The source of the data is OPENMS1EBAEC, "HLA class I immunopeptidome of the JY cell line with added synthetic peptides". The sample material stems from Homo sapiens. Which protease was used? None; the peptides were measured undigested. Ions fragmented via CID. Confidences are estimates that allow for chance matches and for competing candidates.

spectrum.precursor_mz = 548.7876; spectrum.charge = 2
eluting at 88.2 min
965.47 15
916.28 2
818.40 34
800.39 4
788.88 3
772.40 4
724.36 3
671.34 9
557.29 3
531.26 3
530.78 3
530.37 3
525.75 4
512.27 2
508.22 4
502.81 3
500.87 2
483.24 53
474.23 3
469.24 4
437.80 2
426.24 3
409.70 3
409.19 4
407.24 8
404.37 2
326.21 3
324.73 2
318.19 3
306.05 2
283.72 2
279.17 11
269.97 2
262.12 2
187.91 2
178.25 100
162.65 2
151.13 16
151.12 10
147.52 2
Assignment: KENDALFFL
Estimated confidence: 0.60
Also possible: QLDTVNFFL (0.05); none of these (0.35)
Interpreted peaks, taking the likeliest candidate: y2 (279.17), b7^2 (409.70), y3 (426.24), b8-18^2 (474.23), b8^2 (483.24), b6 (671.34), b7-18 (800.39), b7 (818.40), b8 (965.47)